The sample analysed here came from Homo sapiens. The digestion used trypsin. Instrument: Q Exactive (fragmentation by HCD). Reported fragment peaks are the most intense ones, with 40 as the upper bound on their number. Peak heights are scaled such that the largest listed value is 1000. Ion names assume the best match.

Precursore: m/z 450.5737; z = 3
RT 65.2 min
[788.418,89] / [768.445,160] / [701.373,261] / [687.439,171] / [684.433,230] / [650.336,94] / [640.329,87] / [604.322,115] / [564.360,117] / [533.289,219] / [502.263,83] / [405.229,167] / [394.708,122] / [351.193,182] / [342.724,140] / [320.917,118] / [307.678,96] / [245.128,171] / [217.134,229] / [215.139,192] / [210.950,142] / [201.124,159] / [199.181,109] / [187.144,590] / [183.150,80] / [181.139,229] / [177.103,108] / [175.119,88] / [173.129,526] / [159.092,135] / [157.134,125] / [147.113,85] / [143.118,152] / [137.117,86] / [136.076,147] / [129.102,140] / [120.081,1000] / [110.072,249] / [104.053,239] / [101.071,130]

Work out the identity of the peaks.
y1+ +R(+6) 181.139
y3+ +SH 405.229
y4+ +Q 533.289
y5+ +A 604.322
y6+ +P 701.373
y6++ 351.193
y7+ +S 788.418
y7++ 394.708
b2+ +FP 245.128
a2+ 217.134
int(IS-CO) 173.129
int(IS) 201.124
int(PFGIS) 502.263
Q immonium 101.071
H immonium 110.072
F immonium 120.081

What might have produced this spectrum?
FPFGISPAQSHR(+6) - 0.99